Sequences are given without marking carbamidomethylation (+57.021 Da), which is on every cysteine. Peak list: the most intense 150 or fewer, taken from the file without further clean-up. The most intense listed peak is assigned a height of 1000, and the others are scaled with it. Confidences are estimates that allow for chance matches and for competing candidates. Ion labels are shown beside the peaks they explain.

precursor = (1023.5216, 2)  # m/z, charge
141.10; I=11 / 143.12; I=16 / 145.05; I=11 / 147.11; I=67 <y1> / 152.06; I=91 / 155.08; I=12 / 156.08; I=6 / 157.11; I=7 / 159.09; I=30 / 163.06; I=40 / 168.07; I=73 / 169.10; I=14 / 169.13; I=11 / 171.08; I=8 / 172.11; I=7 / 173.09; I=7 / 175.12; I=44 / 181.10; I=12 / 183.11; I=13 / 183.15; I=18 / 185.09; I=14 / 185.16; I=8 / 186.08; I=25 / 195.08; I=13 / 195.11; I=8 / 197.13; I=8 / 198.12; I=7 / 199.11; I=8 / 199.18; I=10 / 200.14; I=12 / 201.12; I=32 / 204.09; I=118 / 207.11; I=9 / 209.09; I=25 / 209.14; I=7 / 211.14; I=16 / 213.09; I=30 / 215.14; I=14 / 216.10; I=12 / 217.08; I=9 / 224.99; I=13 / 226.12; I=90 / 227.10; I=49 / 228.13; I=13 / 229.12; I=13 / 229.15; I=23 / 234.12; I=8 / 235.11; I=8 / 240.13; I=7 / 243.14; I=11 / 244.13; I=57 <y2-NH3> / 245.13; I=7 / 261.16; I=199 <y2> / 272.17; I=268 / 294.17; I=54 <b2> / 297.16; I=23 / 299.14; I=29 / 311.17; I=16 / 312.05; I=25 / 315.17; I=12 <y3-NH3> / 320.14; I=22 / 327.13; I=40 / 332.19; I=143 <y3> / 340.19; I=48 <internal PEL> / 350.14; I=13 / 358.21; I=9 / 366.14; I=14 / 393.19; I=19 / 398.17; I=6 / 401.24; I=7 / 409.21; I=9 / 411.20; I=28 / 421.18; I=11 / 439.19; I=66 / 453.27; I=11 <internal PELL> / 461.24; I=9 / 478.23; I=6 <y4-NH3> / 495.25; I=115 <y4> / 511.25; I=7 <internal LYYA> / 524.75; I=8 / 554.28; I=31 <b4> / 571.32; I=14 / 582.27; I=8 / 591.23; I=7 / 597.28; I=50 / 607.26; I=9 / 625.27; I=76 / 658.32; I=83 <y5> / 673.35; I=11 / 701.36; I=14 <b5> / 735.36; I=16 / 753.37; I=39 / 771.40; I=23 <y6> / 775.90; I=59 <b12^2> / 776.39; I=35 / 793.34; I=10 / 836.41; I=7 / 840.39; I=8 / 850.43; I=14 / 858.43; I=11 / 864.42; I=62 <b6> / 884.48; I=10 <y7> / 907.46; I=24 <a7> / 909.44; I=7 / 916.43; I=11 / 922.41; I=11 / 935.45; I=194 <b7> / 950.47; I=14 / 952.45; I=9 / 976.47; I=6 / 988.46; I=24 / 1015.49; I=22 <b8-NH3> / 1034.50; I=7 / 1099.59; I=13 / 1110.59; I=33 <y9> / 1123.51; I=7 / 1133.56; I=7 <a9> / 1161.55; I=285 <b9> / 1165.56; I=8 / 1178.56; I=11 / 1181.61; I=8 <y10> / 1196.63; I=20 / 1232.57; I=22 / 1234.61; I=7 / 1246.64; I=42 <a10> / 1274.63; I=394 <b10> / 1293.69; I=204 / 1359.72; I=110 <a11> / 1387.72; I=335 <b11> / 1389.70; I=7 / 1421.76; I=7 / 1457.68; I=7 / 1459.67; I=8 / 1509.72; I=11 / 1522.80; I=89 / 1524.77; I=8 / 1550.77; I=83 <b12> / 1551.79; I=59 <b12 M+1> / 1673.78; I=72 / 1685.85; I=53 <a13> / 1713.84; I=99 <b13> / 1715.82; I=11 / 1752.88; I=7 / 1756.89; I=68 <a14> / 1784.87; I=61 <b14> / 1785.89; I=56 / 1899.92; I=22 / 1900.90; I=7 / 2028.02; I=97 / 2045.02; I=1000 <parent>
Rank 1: RHPYFYAPELLYYANK as its M+1 isotope - 90%
Molecular formula: C100H137N23O24
Share of listed intensity explained: 58%
Bonds covered: 12 of 15
Precursor neutral mass: 2045.029 Da (M+1 peak)

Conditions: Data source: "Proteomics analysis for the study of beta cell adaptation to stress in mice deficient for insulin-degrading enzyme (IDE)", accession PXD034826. Biological source: Mus musculus. Experimental condition: strain: NOD; material: pancreatic islets. The protease used was trypsin. Recorded on timsTOF. Multiply charged fragments may be listed at their singly charged m/z, since the data were charge-deconvoluted.